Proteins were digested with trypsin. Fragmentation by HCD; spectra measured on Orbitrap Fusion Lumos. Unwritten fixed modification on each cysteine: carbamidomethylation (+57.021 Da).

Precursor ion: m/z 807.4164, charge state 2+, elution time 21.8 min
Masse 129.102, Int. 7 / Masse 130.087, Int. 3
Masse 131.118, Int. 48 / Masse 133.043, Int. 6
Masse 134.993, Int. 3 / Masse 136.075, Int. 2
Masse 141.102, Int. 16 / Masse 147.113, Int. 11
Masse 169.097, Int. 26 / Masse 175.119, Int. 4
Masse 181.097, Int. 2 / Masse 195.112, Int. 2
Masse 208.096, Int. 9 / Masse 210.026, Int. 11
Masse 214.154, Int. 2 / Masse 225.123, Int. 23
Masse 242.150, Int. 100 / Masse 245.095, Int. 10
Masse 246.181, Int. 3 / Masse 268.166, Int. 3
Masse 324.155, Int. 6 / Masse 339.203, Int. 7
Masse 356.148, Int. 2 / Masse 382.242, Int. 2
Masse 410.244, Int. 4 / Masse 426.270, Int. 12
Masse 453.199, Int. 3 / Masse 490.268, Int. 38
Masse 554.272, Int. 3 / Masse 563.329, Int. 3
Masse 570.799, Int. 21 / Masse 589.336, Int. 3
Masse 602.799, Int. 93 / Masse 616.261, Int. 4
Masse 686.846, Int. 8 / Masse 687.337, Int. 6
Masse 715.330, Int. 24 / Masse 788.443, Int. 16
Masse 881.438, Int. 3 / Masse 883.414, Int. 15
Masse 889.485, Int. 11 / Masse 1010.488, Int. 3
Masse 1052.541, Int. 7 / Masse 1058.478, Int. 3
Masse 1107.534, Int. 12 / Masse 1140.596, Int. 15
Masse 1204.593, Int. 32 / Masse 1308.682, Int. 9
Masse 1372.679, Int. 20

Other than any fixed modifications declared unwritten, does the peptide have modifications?
Yes. Modification list: oxidation on M12.

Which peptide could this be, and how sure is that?
#1 IQPAPPEEYVPM[+15.9949]VK - 0.99

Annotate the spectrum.
y1-H2O 129.102; y1-NH3 130.087; Imm-Y 136.075; int(PA-CO) 141.102; y1 147.113; int(PA) 169.097; int(PP) 195.112; a2 214.154; b2-NH3 225.123; b2 242.150; int(PM[+15.9949]) 245.095; y2 246.181; int(PPE) 324.155; b3 339.203; a4 382.242; b4 410.244; y4-CH4SO 426.270; int(PPEE) 453.199; y4 490.268; y9 2+ 554.272; y10-CH4SO 2+ 570.799; y5 589.336; y10 2+ 602.799; int(PPEEY) 616.261; y12 2+ 686.846; int(PPEEYV) 715.330; y7 881.438; y8 1010.488; y9 1107.534; y10-CH4SO 1140.596; y10 1204.593; y12-CH4SO 1308.682; y12 1372.679

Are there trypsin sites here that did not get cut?
There are none.